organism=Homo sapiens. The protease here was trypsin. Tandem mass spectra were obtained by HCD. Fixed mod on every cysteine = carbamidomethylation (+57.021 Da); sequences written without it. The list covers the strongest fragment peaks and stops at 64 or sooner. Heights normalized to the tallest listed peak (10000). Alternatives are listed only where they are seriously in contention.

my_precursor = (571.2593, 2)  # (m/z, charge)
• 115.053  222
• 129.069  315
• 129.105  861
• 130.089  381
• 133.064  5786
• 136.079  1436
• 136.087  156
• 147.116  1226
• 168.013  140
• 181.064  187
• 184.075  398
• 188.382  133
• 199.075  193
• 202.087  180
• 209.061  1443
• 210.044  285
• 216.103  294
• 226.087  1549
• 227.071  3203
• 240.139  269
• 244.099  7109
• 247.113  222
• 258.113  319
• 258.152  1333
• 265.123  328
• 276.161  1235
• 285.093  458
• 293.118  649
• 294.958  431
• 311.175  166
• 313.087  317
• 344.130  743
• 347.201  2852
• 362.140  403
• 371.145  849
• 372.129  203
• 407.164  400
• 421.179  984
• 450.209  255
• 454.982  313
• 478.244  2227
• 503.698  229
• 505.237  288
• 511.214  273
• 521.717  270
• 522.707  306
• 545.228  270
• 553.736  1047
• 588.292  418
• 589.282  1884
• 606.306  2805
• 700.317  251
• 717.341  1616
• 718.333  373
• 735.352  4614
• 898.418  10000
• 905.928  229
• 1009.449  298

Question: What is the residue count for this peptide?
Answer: The peptide is 9 residues long.

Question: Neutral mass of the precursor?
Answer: 1140.504 Da. Working: subtract the proton mass 1.00728 from the m/z, then multiply by 2.

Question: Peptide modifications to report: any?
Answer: No.

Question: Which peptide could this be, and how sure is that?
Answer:
- DQYEKMAEK - probable

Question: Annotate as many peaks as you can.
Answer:
y1-NH3: 130.089
y1: 147.116
y2: 276.161
b3: 407.164
y8-NH3++: 505.237
y6-NH3: 718.333
y7: 898.418
y8-NH3: 1009.449

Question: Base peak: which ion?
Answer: At m/z 898.418 the ion is y7, which denotes the last 7 residues (YEKMAEK), charge 1+.

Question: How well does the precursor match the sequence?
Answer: Calc. m/z 571.2633, error -7.1 ppm.